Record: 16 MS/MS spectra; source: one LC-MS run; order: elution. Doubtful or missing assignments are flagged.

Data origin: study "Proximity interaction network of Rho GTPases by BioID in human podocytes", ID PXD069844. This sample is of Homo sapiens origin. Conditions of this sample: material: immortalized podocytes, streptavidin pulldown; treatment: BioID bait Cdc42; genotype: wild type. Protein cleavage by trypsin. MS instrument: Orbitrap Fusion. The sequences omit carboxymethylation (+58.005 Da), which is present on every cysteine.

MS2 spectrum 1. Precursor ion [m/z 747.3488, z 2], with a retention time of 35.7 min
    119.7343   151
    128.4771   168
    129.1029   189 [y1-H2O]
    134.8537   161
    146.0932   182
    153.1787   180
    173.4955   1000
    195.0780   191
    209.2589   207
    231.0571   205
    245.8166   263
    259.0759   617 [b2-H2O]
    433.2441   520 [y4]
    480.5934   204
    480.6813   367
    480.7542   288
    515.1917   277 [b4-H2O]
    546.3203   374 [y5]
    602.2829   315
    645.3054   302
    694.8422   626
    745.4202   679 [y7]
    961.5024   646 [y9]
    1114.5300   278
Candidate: EM[Oxidation]QQSEAQINTAK, 0.90
Matched intensity: 39%
From protein: Probable ATP-dependent RNA helicase DDX27 (DDX27, Q96GQ7)
Species: Homo sapiens

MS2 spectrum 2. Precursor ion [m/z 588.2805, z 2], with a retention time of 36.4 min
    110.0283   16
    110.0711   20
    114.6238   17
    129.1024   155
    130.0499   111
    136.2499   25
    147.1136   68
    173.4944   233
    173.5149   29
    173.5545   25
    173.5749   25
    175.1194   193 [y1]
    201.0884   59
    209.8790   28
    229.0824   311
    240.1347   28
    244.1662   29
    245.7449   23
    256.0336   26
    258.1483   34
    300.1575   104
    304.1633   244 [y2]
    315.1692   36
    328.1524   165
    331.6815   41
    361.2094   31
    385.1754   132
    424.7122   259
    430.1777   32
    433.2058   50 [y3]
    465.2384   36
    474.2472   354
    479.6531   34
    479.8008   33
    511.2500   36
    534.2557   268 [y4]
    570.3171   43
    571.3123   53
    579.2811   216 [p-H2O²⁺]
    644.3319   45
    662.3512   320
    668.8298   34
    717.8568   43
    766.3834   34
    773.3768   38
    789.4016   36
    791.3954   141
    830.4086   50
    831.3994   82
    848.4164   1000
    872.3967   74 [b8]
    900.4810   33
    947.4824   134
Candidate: EPSKAETEER, 0.85 / anything else, 0.15
Matched intensity: 18%
From protein: Protein FAM171B (FAM171B, Q6P995)
Species: Homo sapiens

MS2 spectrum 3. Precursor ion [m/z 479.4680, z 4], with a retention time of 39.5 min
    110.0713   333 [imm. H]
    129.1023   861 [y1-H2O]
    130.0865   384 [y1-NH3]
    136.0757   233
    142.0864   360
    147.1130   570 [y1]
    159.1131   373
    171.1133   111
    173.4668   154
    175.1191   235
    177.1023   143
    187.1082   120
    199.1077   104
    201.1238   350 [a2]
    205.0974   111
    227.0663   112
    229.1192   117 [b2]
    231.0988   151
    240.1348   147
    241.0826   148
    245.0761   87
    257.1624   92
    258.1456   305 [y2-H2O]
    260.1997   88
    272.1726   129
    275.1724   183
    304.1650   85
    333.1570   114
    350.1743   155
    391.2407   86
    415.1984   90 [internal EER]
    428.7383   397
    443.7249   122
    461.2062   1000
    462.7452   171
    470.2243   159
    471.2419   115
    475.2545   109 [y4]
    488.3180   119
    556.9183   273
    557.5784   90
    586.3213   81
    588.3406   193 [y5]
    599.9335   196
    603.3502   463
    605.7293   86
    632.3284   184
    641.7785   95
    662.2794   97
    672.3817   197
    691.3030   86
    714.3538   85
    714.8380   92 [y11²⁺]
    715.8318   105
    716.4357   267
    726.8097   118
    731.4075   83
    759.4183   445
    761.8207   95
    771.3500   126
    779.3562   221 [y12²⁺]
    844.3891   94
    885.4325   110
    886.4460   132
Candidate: VEEEEERCQHLQAEK, 0.90
Matched intensity: 28%
From protein: Myosin-9 (MYH9, P35579)
Species: Homo sapiens

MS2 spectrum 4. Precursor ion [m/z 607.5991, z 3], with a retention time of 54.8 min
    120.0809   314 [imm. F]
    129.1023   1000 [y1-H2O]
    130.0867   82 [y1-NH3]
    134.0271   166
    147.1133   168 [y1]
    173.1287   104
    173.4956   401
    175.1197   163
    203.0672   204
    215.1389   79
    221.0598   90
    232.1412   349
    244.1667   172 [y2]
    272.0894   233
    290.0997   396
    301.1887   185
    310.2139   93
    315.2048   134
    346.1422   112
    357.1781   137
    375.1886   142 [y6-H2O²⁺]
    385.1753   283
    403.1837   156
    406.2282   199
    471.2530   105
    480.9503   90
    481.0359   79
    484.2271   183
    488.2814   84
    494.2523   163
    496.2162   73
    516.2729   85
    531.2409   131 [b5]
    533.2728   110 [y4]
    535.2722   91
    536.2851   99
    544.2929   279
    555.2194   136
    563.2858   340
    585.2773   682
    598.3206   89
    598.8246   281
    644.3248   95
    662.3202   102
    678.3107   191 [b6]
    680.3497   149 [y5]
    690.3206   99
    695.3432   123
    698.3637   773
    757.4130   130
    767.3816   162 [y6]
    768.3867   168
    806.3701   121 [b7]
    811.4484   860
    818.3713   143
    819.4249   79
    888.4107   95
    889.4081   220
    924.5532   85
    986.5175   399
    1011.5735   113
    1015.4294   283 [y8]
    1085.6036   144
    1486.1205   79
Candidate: KEEGSFQSCSFCKPK, 0.99
Matched intensity: 23%
From protein: Gremlin-1 (GREM1, O60565)
Species: Homo sapiens
Further peaks fit a co-eluting peptide: SDSILLTHDGR (2+), giving y1 175.1197, b2 203.0672, y2 232.1412, b3 290.0997, b4 403.1837, y4 484.2271, y5 585.2773, y6 698.3637, y7 811.4484

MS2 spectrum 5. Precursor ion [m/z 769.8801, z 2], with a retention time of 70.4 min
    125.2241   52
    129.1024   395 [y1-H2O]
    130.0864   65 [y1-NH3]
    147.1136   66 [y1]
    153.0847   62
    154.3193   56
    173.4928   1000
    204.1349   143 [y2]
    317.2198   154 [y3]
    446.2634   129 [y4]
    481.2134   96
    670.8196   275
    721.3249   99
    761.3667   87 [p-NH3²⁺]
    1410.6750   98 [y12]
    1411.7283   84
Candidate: KLENCNYAVELGK, 0.65 / KIENCNYAVELGK, 0.25
The I/L forms fit the peaks equally well.

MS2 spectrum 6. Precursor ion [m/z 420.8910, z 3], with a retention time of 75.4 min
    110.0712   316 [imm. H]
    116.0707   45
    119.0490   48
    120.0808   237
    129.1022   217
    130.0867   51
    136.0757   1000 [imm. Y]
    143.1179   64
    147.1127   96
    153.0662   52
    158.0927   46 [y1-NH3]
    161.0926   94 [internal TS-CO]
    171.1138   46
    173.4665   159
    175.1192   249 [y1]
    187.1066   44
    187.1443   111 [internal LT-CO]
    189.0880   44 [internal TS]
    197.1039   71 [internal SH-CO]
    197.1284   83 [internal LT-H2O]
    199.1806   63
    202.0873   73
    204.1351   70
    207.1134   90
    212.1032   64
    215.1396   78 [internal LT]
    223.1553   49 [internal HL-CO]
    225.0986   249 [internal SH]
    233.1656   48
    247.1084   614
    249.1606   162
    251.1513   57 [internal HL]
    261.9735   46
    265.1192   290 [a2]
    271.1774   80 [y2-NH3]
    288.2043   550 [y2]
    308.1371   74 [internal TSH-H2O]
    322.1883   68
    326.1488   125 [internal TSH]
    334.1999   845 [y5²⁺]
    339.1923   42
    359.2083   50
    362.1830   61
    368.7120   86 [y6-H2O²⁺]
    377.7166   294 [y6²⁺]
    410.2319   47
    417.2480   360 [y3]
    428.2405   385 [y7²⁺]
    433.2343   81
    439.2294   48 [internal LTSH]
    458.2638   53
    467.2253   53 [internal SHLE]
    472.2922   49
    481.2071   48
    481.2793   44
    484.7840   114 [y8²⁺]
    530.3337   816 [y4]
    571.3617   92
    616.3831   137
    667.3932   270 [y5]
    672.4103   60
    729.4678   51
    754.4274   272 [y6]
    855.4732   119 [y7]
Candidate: EYLTSHLEIR, 0.99
Matched intensity: 69%
From protein: Nck-associated protein 1 (NCKAP1, Q9Y2A7)
Species: Homo sapiens

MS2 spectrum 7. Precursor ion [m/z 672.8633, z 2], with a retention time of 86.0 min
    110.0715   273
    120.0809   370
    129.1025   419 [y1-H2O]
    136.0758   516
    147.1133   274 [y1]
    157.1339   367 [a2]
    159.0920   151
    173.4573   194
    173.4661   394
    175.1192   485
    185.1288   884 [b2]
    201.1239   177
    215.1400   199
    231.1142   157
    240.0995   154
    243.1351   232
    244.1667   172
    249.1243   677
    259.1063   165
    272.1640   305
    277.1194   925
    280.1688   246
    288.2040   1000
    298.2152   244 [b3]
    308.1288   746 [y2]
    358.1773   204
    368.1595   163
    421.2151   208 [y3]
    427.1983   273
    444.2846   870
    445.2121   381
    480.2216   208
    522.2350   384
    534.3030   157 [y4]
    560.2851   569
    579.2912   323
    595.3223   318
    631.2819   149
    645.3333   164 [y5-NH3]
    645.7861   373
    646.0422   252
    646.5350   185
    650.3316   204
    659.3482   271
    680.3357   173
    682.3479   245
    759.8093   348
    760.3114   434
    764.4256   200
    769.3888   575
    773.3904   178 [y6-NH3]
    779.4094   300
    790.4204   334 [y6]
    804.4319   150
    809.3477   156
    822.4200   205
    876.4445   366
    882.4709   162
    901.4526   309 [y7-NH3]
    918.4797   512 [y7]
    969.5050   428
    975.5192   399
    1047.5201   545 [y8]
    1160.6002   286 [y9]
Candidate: LALEQQQLICK, 0.99
Matched intensity: 26%
From protein: Calcium homeostasis endoplasmic reticulum protein (CHERP, Q8IWX8)
Species: Homo sapiens
Further peaks fit a co-eluting peptide: EFVSISSPAHVAT (2+), giving b2 277.1194, y6 595.3223, y8 769.3888, y9 882.4709, y10 969.5050

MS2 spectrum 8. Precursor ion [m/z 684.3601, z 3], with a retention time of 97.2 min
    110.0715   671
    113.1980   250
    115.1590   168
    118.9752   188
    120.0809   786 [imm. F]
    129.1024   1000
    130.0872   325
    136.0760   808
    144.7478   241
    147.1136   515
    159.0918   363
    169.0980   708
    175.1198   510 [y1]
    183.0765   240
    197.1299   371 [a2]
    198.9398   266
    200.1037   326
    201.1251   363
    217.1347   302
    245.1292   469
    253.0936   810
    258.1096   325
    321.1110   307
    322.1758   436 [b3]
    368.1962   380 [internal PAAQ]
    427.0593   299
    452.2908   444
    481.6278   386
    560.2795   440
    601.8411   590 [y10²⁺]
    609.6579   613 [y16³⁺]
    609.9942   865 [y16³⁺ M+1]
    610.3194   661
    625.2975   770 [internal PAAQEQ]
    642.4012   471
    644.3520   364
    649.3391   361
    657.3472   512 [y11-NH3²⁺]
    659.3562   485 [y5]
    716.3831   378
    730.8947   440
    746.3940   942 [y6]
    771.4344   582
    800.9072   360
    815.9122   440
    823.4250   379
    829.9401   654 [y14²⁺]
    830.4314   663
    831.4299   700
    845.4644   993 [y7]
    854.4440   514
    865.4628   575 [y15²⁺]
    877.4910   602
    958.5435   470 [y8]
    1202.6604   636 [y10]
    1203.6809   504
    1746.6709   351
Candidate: [Gln->pyro-Glu]-QIPAAQEQPFIVSNQNKR, 0.90
Matched intensity: 37%
From protein: Integrin alpha-2 (ITGA2, P17301)
Species: Homo sapiens

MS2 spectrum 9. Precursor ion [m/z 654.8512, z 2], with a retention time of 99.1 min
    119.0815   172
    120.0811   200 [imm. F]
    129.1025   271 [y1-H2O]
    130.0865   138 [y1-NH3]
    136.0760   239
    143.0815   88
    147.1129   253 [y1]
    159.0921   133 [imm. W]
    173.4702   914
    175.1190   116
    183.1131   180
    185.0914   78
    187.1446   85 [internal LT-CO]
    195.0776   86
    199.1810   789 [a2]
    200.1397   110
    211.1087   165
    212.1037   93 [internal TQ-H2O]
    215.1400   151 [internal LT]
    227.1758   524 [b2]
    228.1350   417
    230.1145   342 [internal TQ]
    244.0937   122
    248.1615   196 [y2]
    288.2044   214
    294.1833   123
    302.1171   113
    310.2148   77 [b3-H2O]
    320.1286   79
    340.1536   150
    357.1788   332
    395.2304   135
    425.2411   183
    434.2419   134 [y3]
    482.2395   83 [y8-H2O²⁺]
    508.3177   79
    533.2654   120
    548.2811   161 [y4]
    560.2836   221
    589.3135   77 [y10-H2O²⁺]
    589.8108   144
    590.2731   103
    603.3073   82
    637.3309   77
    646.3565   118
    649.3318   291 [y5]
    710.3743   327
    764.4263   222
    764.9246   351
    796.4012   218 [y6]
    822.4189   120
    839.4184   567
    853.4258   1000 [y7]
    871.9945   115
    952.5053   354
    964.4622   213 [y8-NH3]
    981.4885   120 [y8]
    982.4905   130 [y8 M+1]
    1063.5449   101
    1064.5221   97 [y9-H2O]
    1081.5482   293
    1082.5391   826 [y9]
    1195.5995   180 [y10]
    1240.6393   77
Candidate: LLTQGFTNWTK, 0.99
Matched intensity: 48%
From protein: SWI/SNF-related matrix-associated actin-dependent regulator of chromatin subfamily A member 1 (SMARCA1, P28370)
Species: Homo sapiens

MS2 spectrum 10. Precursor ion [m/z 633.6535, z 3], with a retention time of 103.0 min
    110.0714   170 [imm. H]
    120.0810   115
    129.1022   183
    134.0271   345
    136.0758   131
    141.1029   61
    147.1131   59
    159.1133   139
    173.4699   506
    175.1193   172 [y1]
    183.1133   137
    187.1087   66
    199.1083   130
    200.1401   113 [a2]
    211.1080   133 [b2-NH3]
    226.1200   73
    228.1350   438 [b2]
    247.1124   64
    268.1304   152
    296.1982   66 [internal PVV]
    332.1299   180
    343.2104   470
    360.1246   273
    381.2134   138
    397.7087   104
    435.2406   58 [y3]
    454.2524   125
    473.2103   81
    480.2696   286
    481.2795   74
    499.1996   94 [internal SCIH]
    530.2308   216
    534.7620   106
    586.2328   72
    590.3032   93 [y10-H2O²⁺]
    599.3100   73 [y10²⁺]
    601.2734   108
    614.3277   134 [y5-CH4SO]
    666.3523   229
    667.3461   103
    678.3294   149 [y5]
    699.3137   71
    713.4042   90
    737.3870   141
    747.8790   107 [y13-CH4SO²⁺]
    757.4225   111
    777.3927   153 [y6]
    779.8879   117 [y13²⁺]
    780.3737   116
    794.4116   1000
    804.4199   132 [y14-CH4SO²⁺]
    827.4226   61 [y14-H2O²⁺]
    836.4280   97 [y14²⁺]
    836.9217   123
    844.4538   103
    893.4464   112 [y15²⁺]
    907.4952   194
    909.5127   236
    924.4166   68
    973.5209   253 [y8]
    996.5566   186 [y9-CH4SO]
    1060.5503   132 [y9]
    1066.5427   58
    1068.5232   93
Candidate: LNLSCIHSPVVNELM[Oxidation]R, 0.99
Matched intensity: 30%
From protein: Nucleolar protein 58 (NOP58, Q9Y2X3)
Species: Homo sapiens

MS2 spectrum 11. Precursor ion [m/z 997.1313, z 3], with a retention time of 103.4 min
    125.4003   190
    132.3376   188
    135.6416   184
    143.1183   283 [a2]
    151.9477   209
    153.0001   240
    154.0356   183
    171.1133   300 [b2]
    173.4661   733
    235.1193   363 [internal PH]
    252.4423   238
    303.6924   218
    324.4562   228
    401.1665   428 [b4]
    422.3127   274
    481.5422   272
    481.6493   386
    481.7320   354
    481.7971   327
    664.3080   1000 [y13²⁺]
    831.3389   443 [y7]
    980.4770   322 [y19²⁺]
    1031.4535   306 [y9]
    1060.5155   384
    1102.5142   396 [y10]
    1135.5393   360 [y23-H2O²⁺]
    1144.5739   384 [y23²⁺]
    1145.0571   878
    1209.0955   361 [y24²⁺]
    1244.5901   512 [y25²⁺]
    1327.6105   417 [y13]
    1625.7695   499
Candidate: VADDTAEGLSAPHTPVTPGAASLCSFSSSR, 0.90
Matched intensity: 50%
From protein: Inactive rhomboid protein 1 (RHBDF1, Q96CC6)
Species: Homo sapiens

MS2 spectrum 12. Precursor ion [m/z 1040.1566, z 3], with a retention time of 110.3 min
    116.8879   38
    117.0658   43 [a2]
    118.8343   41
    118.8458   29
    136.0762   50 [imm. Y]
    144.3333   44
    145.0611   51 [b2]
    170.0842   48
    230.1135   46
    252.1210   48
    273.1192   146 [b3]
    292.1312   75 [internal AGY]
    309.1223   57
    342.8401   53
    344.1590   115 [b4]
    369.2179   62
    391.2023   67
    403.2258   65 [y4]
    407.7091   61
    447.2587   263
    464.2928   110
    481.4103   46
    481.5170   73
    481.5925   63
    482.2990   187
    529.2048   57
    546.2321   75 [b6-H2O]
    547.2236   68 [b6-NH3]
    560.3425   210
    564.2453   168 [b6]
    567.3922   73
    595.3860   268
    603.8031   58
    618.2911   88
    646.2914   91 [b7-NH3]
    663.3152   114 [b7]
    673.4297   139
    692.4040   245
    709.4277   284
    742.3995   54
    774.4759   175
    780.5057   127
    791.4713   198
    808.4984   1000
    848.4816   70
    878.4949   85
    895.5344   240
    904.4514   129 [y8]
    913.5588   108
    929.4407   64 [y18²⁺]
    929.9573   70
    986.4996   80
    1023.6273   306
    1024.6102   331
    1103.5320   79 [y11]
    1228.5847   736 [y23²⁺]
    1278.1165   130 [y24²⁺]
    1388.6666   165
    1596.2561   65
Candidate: SGQAGYVPCNILGEARPEDAGAPFEQAGQK, 0.90
Matched intensity: 27%
From protein: Epidermal growth factor receptor kinase substrate 8-like protein 2 (EPS8L2, Q9H6S3)
Species: Homo sapiens

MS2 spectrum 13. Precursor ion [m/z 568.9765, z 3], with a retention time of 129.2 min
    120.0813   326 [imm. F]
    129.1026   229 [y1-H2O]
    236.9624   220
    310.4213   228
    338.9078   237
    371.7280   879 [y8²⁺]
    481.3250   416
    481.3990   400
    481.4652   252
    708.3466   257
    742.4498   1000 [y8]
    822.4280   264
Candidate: M[Oxidation]LWFQGAIPAAIATAK, 0.60 / anything else, 0.40

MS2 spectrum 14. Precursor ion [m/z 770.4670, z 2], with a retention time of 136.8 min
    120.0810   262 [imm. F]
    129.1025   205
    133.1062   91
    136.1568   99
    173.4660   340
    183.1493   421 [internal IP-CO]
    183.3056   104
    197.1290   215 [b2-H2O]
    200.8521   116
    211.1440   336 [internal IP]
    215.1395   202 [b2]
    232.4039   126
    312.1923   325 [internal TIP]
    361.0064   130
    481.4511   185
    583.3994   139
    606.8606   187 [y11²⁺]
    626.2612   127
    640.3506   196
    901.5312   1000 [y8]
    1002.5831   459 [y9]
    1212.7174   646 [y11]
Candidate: ITIPITPAFLGQLR, 0.90
Matched intensity: 69%
From protein: Sterile alpha motif domain-containing protein 9 (SAMD9, Q5K651)
Species: Homo sapiens

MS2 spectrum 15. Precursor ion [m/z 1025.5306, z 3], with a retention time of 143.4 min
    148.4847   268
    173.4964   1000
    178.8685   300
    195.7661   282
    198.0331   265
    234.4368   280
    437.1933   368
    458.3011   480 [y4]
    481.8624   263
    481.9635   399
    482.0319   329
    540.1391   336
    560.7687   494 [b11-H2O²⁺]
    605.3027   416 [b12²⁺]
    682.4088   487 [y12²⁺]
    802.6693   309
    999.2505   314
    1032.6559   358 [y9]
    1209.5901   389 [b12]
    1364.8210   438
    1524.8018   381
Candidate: [Acetyl]-AAATIVHDTSEAVELCPAYGLYLKPITK, 0.60 / anything else, 0.40

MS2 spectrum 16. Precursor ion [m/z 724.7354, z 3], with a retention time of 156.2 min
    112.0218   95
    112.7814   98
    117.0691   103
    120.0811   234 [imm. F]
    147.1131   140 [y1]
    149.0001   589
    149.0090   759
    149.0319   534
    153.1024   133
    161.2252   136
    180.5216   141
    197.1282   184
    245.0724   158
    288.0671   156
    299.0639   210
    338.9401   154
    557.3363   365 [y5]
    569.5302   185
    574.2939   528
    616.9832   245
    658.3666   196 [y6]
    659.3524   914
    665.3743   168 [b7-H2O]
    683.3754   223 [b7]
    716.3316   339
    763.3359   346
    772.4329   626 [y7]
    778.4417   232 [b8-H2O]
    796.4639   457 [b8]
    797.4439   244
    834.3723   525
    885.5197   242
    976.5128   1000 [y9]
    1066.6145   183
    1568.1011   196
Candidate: TPGQVLSLISSLGFNTPIAEK, 0.90
Matched intensity: 33%
From protein: Serine/threonine-protein kinase greatwall (MASTL, Q96GX5)
Species: Homo sapiens